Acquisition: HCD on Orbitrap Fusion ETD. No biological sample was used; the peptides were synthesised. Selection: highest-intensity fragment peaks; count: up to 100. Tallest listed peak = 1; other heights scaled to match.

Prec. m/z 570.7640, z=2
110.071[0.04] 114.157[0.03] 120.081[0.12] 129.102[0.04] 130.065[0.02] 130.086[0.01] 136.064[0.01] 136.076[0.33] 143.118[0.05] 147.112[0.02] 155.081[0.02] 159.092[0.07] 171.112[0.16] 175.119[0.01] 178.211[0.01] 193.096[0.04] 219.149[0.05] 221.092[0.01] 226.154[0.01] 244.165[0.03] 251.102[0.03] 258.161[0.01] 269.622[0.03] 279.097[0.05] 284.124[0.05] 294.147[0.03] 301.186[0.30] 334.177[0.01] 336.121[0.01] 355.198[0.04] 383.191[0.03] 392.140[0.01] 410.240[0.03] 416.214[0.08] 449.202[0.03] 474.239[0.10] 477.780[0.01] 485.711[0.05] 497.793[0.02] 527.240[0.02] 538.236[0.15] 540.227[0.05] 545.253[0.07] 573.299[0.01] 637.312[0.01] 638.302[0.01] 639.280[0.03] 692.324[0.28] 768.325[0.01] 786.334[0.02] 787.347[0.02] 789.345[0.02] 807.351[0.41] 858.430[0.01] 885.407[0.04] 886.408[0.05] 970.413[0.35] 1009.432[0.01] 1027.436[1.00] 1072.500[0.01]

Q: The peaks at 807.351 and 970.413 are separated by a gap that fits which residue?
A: The interval measures 163.062 and matches tyrosine (Y), residue mass 163.063.

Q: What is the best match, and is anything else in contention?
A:
* IGYDFEDGPK (confidence 0.99)

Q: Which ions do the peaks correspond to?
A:
* 120.08 = imm(F)
* 129.10 = y1-H2O+
* 130.09 = y1-NH3+
* 136.08 = imm(Y)
* 143.12 = a2+
* 147.11 = y1+
* 155.08 = GP internal
* 171.11 = b2+
* 193.10 = GY-CO internal
* 221.09 = GY internal
* 226.15 = y2-H2O+
* 244.17 = y2+
* 251.10 = YD-CO internal
* 279.10 = YD internal
* 301.19 = y3+
* 334.18 = b3+
* 336.12 = GYD internal
* 392.14 = DFE internal
* 416.21 = y4+
* 449.20 = b4+
* 485.71 = y8++
* 527.24 = y5-H2O+
* 545.25 = y5+
* 692.32 = y6+
* 789.35 = y7-H2O+
* 807.35 = y7+
* 970.41 = y8+
* 1009.43 = y9-H2O+
* 1027.44 = y9+

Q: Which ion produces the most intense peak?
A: The ion y9+ gives the peak at m/z 1027.436; it corresponds to the last 9 residues (GYDFEDGPK), charge 1+.

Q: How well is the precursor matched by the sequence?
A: Theoretical m/z 570.7640; mass error -0.1 ppm.

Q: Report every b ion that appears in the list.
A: b2, b3 and b4.

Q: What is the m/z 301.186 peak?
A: Peak m/z 301.186 -> y3+: the last 3 residues (GPK), charge 1+.